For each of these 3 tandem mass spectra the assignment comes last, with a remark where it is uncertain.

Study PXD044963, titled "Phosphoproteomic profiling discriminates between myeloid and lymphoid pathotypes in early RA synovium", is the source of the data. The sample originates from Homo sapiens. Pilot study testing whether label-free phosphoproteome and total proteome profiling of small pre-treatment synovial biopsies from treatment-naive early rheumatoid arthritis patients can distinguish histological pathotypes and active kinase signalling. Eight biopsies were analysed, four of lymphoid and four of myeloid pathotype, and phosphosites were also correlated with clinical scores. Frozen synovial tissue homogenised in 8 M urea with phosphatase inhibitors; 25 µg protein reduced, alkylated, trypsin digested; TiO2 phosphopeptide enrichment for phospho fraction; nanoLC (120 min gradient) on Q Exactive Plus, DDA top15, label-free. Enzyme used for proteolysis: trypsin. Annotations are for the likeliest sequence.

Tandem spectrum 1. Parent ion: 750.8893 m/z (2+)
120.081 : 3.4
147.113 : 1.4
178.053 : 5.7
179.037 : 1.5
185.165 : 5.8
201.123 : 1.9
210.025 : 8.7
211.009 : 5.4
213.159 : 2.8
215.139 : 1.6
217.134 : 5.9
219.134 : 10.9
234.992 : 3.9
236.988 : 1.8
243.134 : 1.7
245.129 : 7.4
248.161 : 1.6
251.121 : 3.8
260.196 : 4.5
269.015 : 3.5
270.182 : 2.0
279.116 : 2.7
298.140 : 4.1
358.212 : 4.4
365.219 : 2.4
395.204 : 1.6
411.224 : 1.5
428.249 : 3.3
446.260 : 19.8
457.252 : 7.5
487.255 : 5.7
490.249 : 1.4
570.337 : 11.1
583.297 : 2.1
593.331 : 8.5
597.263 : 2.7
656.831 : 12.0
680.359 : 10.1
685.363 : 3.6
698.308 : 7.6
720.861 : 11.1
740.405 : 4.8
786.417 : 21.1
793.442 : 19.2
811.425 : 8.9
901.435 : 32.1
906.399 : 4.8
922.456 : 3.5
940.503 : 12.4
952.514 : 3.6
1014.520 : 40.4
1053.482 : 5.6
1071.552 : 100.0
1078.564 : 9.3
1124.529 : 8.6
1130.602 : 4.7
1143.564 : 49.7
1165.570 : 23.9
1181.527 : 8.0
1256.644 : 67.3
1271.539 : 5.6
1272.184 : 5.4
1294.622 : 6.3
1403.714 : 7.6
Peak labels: 457.25: y4, 570.34: y5 +L, 685.36: y6 +N[+0.9840], 786.42: y7 +T, 901.44: y8 +D, 1014.52: y9 +L, 1143.56: y10 +E, 1256.64: y11 +L, 1403.71: y12 +F, 245.13: b2 +PF, 358.21: b3 +L, 487.26: b4 +E, 217.13: a2, 215.14: int. LE-CO, 243.13: int. LE, 120.08: immonium F
Top candidate: PFLELDTN[+0.9840]LPANR (confidence 99%)
Molecular formula: C67H105N17O22
Calculated mass: 1499.7620 Da
Measured neutral mass: 1499.764 Da

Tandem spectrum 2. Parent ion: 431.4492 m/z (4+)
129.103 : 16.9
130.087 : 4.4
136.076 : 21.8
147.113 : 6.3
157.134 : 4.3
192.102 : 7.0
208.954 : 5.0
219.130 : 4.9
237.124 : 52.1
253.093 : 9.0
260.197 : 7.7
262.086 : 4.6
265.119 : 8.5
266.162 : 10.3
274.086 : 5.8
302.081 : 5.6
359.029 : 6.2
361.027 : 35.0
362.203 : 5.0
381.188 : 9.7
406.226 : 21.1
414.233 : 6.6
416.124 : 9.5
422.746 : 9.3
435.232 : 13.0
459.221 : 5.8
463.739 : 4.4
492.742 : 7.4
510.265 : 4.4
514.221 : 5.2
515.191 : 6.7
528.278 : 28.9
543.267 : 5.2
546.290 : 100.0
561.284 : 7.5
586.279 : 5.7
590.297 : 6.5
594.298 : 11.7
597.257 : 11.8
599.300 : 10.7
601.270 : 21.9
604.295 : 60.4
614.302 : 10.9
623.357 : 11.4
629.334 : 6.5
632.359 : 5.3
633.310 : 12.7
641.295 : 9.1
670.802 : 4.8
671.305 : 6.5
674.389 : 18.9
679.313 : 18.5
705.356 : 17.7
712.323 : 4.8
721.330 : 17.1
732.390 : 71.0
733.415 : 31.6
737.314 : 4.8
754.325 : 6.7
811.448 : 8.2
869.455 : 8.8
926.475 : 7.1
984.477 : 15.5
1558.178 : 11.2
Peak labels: 147.11: y1 +K, 362.20: y3 +NT, 546.29: y5 +PS, 732.39: y6 +K[+58.0055], 869.46: y7 +H, 435.23: y7 2+, 984.48: y8 +D, 492.74: y8 2+, 599.30: y10 2+ +NV, 679.31: y11 2+ +C[+57.0215], 265.12: b2 +TY, 129.10: y1-H2O, 130.09: y1-NH3, 528.28: y5-H2O, 590.30: y10-H2O 2+, 670.80: y11-NH3 2+, 721.33: y12-NH3 2+, 237.12: a2, 253.09: int. DH, 262.09: int. TC[+57.0215], 136.08: immonium Y, 671.31: y11-NH3 2+ isotope
Top candidate: TYTC[+57.0215]NVDHK[+58.0055]PSNTK (confidence 60%)
Measured neutral mass: 1721.768 Da

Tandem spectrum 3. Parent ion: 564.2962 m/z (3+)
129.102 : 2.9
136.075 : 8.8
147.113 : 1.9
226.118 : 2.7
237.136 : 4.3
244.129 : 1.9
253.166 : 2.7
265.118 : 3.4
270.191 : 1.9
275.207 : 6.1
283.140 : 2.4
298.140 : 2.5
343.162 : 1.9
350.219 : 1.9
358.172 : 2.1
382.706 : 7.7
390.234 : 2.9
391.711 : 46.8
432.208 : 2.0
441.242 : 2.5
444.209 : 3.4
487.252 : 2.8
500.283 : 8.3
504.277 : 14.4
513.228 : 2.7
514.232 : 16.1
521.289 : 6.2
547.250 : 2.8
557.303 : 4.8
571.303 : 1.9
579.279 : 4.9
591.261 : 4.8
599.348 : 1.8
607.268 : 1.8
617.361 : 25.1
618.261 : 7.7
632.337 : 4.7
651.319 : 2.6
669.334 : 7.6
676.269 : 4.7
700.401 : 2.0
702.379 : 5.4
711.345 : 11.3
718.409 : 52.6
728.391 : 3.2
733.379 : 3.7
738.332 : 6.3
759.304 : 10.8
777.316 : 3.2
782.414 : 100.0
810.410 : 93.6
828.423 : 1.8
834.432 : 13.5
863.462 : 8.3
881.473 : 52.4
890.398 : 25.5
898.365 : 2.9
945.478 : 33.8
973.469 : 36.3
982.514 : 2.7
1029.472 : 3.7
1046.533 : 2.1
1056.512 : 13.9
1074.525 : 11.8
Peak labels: 147.11: y1 +K, 275.21: y2 +K, 390.23: y3 +D, 504.28: y4 +N, 617.36: y5 +L, 718.41: y6 +T, 881.47: y7 +Y, 441.24: y7 2+, 270.19: b2 +LR, 500.28: b4 +TE, 557.30: b5 +G, 711.35: b7 +D[-18.0106]G, 810.41: b8 +V, 973.47: b9 +Y, 1074.53: b10 +T, 129.10: y1-H2O, 487.25: y4-NH3, 244.13: y4-NH3 2+, 599.35: y5-H2O, 700.40: y6-H2O, 863.46: y7-H2O, 253.17: b2-NH3, 1056.51: b10-H2O, 782.41: a8, 945.48: a9, 1046.53: a10, 265.12: int. YT, 343.16: int. LND, 358.17: int. NDK, 444.21: int. TLND, 136.08: immonium Y
Top candidate: LRTEGD[-18.0106]GVYTLNDKK (confidence 85%)
Molecular formula: C73H119N21O25
Calculated mass: 1689.8686 Da
Measured neutral mass: 1689.867 Da